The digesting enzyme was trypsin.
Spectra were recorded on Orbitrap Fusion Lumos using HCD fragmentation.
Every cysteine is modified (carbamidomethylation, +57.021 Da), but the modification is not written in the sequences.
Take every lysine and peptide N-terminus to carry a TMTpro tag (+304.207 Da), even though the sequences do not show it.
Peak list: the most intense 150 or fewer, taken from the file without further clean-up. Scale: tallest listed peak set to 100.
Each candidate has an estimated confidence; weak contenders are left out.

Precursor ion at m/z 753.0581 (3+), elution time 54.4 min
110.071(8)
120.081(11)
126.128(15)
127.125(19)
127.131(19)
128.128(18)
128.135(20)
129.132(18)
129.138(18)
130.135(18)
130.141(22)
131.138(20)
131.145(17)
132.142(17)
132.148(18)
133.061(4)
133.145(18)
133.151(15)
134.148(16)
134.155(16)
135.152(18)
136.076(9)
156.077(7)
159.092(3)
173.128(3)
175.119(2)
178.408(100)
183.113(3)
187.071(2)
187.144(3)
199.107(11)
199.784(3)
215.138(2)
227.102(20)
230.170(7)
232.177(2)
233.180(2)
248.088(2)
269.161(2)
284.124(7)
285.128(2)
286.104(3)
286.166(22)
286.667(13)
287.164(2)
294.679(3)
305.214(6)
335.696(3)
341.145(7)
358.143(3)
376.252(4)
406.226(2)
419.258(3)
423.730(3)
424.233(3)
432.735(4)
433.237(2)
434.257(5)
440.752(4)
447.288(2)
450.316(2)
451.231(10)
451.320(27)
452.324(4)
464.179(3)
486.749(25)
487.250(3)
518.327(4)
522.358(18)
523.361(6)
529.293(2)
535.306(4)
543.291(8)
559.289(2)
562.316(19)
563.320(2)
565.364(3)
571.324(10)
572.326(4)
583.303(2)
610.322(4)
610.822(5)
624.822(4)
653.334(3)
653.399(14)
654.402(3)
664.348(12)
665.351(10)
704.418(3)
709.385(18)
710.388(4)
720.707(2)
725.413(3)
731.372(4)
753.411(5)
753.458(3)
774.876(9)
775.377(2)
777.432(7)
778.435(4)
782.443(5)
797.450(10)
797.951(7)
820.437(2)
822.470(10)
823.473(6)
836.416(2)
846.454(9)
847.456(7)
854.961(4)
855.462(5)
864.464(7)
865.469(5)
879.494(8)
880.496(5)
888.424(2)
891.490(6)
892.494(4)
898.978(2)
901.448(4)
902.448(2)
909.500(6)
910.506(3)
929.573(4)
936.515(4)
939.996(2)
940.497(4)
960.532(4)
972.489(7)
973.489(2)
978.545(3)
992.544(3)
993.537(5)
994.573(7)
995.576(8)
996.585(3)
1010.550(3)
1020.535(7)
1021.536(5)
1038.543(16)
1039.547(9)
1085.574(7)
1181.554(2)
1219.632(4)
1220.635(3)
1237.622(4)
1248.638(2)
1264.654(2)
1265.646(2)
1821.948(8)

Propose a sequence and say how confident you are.
AADFLSEPEGGPEMAK, firm, 99%

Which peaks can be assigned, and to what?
[(451.320, "y1"), (130.141, "reporter ion"), (128.135, "reporter ion"), (131.138, "reporter ion"), (562.316, "b3"), (127.125, "reporter ion"), (127.131, "reporter ion"), (709.385, "b4"), (129.132, "reporter ion"), (135.152, "reporter ion"), (130.135, "reporter ion"), (132.148, "reporter ion"), (129.138, "reporter ion"), (133.145, "reporter ion"), (522.358, "y2"), (128.128, "reporter ion"), (132.142, "reporter ion"), (131.145, "reporter ion"), (1038.543, "b7"), (134.155, "reporter ion"), (134.148, "reporter ion"), (126.128, "reporter ion"), (133.151, "reporter ion"), (653.399, "y3"), (120.081, "immonium F"), (822.470, "b5"), (1039.547, "b7 M+1"), (879.494, "y5"), (1020.535, "b7-H2O"), (284.124, "internal PEG"), (341.145, "internal PEGG"), (823.473, "b5 M+1"), (891.490, "b6-H2O"), (523.361, "y2 M+1"), (909.500, "b6"), (305.214, "intact tag"), (610.822, "y9²⁺ M+1"), (993.537, "y7"), (880.496, "y5 M+1"), (782.443, "y4"), (1021.536, "b7-H2O M+1"), (710.388, "b4 M+1"), (936.515, "y6"), (892.494, "b6-H2O M+1"), (376.252, "b1"), (610.322, "y9²⁺"), (1219.632, "y9"), (452.324, "y1 M+1"), (910.506, "b6 M+1"), (1220.635, "y9 M+1"), (654.402, "y3 M+1"), (358.143, "internal PEM"), (1010.550, "a7"), (447.288, "b2"), (563.320, "b3 M+1"), (285.128, "internal PEG M+1")]

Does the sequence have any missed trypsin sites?
No site was missed.

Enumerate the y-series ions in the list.
y1, y2, y3, y4, y5, y6, y7 and y9.

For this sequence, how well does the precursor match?
The calculated m/z equals 753.0604; accordingly, the error equals -3.0 ppm.